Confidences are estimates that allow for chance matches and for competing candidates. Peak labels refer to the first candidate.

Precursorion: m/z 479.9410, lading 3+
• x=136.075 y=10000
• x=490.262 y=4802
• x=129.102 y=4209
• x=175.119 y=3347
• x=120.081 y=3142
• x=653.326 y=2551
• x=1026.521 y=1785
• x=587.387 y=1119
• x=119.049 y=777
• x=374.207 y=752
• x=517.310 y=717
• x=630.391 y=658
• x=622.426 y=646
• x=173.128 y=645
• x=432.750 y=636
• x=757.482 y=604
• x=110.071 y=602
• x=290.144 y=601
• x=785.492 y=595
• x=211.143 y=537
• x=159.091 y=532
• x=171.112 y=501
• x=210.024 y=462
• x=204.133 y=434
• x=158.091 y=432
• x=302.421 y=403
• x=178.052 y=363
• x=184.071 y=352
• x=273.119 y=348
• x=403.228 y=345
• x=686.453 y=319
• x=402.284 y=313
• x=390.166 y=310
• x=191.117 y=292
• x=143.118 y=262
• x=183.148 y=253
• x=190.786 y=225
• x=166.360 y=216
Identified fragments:
175.12 y1 +R
290.14 y2 +D
403.23 y3 +L
490.26 y4 +S
653.33 y5 +Y
1026.52 y8 +PLY
171.11 b2 +LG
622.43 b6
785.49 b7 +Y
158.09 y1-NH3
273.12 y2-NH3
143.12 a2
183.15 internal PL-CO
211.14 internal PL
374.21 internal PLY
136.08 imm. Y
Putative peptide: LGIKPLYYSLDR (confidence 0.99)
PTMs: none | Calculated mass: 1436.8028 Da | Precursor mass error: -1.1 ppm | Residues the ladder does not order: L1-G2, I3-K4, P5-L6

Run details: The peptides come from proteins digested with trypsin. The measurements were made on Orbitrap Fusion. The peak lists were processed by MaxQuant, which moves fragments of known charge to their 1+ m/z.